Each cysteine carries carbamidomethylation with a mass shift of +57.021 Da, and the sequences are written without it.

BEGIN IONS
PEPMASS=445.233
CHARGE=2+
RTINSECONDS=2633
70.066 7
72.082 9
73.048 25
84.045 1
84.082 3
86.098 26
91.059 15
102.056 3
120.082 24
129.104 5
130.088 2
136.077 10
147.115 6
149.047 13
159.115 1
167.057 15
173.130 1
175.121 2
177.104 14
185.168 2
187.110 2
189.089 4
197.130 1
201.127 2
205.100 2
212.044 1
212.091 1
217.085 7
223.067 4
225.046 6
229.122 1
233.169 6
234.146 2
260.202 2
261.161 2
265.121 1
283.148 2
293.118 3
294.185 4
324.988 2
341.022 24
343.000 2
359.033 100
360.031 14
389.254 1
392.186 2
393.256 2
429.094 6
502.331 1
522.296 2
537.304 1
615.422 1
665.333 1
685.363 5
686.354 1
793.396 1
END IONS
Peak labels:
- y1, 147.115
- y2, 294.185
- y3, 393.256
- y4, 522.296
- y5, 685.363
- b2, 205.100
- y1-H2O, 129.104
- y1-NH3, 130.088
- a2, 177.104
- immonium V, 72.082
- immonium E-H2O, 84.045
- immonium K-NH3, 84.082
- immonium E, 102.056
- immonium F, 120.082
- immonium Y, 136.077
Leading candidate: GFYEVFK
Probability correct: 0.85
Mods: none
Elemental formula: C45H60N8O11
Share of listed intensity explained: 23%
Cleavages seen: 5 of 6
Source protein: Solute carrier family 25 member 3 (SLC25A3, Q00325)
Precursor neutral mass: 888.451 Da
Cleavage: one end was not made by the enzyme

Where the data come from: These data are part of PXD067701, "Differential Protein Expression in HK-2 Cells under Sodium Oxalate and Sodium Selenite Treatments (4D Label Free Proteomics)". Source species: Homo sapiens. Protease used: trypsin. Measured on Q Exactive (HCD).